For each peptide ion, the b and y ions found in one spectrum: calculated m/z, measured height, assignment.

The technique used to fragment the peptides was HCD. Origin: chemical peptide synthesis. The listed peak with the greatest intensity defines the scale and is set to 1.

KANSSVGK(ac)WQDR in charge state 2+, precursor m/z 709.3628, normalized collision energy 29
175.119 0.350 = y1
200.139 0.140 = b2
290.146 0.090 = y2
314.182 0.100 = b3
401.214 0.050 = b4
418.204 0.110 = y3
488.246 0.060 = b5
587.315 0.150 = b6
604.284 0.300 = y4
609.797 0.020 = y10^2+
644.336 0.040 = b7
645.315 0.050 = y11^2+
774.389 0.130 = y5
814.442 0.120 = b8
831.411 1.000 = y6
930.479 0.410 = y7
1000.521 0.070 = b9
1017.511 0.480 = y8
1104.543 0.450 = y9
1128.580 0.020 = b10
1218.586 0.700 = y10
1243.607 0.170 = b11
1289.623 0.740 = y11

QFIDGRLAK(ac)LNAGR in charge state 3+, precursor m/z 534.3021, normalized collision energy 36
175.119 0.070 = y1
232.140 0.020 = y2
276.134 0.030 = b2
303.178 0.050 = y3
417.220 0.140 = y4
520.820 0.010 = y9^2+
530.305 0.190 = y5
549.331 1.000 = y10^2+
606.844 0.850 = y11^2+
663.386 0.670 = y12^2+
700.410 0.090 = y6
736.920 0.160 = y13^2+
771.447 0.110 = y7
884.531 0.100 = y8
901.489 0.090 = b8

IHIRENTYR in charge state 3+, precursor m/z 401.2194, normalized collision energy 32
175.119 0.140 = y1
251.150 0.160 = b2
338.182 0.040 = y2
419.712 0.160 = y6^2+
439.230 0.040 = y3
476.254 1.000 = y7^2+
514.270 0.010 = b8^2+
544.783 0.590 = y8^2+
553.273 0.050 = y4
682.315 0.080 = y5

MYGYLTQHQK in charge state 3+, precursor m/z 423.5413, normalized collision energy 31
147.113 0.140 = y1
275.171 0.180 = y2
295.111 0.090 = b2
321.172 0.080 = y5^2+
352.133 0.100 = b3
377.714 0.240 = y6^2+
412.230 0.470 = y3
459.246 0.150 = y7^2+
487.756 0.370 = y8^2+
515.196 0.010 = b4
540.289 0.190 = y4
569.288 0.190 = y9^2+
641.337 1.000 = y5
754.421 0.640 = y6
917.484 0.130 = y7
974.505 0.210 = y8